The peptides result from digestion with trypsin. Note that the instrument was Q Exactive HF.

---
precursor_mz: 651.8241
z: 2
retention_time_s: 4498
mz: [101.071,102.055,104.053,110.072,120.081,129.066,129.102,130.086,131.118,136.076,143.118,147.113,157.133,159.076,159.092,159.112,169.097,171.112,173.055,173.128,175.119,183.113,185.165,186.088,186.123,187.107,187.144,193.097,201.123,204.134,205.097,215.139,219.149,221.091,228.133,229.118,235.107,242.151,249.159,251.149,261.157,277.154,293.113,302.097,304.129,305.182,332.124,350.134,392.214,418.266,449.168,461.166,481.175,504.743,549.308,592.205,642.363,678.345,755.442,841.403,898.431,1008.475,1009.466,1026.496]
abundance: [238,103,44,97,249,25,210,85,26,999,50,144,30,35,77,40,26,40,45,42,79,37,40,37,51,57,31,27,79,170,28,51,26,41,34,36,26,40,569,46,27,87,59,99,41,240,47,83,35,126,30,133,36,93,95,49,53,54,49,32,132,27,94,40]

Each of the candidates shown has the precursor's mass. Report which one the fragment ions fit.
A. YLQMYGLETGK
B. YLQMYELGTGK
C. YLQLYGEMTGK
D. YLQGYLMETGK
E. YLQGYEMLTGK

Final answer: E, YLQGYEMLTGK. How many b and y ions match? 6 for A, 6 for B, 6 for C, 8 for D and 10 for E.

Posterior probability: 99%
Assignments: 101.071 (immonium Q), 102.055 (immonium E), 104.053 (immonium M), 129.102 (y1-H2O), 130.086 (y1-NH3), 136.076 (immonium Y), 147.113 (y1), 159.076 (internal-TG), 186.088 (internal-QG), 186.123 (y2-H2O), 187.107 (y2-NH3), 187.144 (internal-LT-CO), 193.097 (internal-GY-CO), 204.134 (y2), 215.139 (internal-LT), 221.091 (internal-GY), 242.151 (internal-LQ), 249.159 (a2), 277.154 (b2), 293.113 (internal-YE), 305.182 (y3), 332.124 (internal-GYE-H2O), 350.134 (internal-GYE), 418.266 (y4), 481.175 (internal-GYEM), 504.743 (y9-H2O(2+)), 549.308 (y5), 678.345 (y6), 841.403 (y7), 898.431 (y8), 1008.475 (y9-H2O), 1009.466 (y9-NH3), 1026.496 (y9)